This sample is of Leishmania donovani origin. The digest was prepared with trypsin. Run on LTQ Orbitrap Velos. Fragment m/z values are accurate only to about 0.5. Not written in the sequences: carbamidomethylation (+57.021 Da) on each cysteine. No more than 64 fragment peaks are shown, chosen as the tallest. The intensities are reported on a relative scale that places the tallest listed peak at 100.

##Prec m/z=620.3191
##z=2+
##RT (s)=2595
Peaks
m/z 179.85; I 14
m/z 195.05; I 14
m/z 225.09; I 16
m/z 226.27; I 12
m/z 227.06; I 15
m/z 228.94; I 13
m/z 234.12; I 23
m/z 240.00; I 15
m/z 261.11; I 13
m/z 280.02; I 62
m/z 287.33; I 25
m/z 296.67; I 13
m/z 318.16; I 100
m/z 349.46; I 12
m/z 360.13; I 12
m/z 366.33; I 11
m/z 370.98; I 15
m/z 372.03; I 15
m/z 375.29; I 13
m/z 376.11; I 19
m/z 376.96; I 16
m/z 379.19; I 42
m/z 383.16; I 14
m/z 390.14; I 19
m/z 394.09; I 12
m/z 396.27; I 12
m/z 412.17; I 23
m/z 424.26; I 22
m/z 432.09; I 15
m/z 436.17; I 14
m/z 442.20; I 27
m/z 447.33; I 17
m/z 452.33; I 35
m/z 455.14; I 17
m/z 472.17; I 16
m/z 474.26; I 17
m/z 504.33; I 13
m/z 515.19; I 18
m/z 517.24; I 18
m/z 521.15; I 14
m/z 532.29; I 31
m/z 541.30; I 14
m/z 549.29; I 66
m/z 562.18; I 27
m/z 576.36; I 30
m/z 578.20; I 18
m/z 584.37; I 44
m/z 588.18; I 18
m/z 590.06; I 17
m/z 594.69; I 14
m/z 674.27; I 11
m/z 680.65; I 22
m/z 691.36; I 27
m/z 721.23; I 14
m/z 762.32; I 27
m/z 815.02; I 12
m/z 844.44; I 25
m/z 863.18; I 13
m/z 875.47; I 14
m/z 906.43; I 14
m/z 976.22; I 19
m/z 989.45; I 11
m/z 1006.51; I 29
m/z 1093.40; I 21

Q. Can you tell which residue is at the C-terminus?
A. The residue is lysine (K).

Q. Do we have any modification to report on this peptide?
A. Yes, it carries methylation on E8.

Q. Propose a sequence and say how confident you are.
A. RLEYEATE[Methyl]SK, probable

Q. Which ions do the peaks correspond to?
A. 549.29 y5+; 1006.51 b8+; 691.36 b5+; 562.18 b4+; 762.32 b6+; 234.12 y2+; 1093.40 b9+; 360.13 y3-NH3+; 989.45 b8-NH3+; 674.27 b5-NH3+